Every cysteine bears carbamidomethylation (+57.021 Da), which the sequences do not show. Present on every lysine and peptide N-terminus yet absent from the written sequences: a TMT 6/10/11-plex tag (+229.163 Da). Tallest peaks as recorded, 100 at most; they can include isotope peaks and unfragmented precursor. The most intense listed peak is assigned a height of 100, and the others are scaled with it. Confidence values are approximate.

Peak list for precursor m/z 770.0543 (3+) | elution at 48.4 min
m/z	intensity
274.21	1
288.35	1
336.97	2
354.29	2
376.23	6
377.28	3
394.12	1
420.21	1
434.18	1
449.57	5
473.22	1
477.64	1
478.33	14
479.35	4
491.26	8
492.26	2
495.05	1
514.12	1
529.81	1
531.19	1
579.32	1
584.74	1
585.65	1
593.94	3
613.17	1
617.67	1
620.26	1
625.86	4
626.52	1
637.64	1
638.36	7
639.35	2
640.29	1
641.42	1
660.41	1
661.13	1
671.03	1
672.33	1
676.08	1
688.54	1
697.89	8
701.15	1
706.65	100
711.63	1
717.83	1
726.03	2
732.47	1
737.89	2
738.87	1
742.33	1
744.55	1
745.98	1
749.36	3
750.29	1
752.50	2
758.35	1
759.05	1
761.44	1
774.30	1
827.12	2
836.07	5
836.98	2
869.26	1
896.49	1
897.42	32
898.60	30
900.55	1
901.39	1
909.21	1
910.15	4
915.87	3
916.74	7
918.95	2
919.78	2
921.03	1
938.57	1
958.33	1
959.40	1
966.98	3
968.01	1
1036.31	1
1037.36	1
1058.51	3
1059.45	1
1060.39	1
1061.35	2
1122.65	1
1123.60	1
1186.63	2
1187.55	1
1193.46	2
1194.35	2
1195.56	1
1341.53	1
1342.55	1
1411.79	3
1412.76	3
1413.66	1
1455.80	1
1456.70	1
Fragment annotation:
y1+ +K: 376.23
y2+ +D: 491.26
y3+ +F: 638.36
y6+ +CME: 1058.51
y7++ +Q: 593.94
y9+ +PQ: 1411.79
y9++: 706.65
y13++: 915.87
b2+ +FT: 478.33
b6+: 897.42
b9++ +PQQ: 625.86
b12++ +CME: 836.07
y4-H2O+: 749.36
b2+ iso1: 479.35
y2+ iso1: 492.26
y3+ iso1: 639.35
y4-H2O+ iso1: 750.29
y6+ iso1: 1059.45
y9+ iso1: 1412.76
Proposed sequence: FTPPPQPQQCMEFDK
Assignment confidence: very strong, 99%
Modified residues: only the fixed ones
Elemental formula: C98[13C]8H160N22[15N]2O29S2
Mass error: -1.0 ppm
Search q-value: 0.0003
Source protein: Inactive tyrosine-protein kinase 7 (PTK7, Q13308)
Position in protein: 504-518
Precursor neutral mass: 2307.141 Da
Order not fixed by the main ion series: F1-T2, P3-Q6, P7-Q8, C10-E12

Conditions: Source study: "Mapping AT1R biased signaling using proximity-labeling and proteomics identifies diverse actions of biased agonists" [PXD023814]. Material from Homo sapiens was analysed. The sample: material: cells (streptavidin-enriched proximity-labeled proteins); genotype: doxycycline-inducible AT1R-APEX overexpression; extract: biotin-streptavidin enrichment; method: TMT multiplexed labeling, Orbitrap. The digesting enzyme was trypsin. The technique used to fragment the peptides was CID. Fragments were measured at unit resolution, so match them within 0.5 m/z.